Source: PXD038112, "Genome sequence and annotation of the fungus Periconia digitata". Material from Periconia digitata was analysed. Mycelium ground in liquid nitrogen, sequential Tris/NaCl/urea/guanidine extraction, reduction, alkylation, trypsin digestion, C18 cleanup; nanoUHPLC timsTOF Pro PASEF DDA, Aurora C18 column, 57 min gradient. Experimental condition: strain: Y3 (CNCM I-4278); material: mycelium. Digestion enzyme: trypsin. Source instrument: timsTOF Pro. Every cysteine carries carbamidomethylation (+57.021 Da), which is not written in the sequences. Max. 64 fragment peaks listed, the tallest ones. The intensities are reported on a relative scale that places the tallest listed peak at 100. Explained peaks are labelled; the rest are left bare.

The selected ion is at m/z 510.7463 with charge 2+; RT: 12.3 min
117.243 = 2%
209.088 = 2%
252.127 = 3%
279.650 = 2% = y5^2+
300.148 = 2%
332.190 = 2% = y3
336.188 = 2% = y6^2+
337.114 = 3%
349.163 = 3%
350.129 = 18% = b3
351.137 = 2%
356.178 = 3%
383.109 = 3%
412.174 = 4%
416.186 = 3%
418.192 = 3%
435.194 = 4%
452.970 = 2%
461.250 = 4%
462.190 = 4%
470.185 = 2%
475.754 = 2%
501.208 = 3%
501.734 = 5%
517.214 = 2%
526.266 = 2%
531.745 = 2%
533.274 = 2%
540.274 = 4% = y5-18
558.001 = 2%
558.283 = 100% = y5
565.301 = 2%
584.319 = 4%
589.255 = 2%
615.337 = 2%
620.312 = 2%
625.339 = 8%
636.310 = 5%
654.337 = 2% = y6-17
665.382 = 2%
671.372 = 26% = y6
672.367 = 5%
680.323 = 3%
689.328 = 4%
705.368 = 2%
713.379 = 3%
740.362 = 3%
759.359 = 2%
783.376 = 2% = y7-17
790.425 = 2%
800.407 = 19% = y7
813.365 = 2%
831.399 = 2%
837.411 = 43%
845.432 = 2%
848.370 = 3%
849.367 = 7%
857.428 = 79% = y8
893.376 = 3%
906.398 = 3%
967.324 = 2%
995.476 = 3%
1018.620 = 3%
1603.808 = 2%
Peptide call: YGELPENAK
How sure: 98%
Modifications: none
Mass error: -14.0 ppm
Source protein: Eukaryotic translation initiation factor 1A (PDIGIT_LOCUS12429, A0A9W4XVF4)
Position in protein: 106-114
Measured neutral mass: 1019.478 Da
Cleavage: one end was not made by the enzyme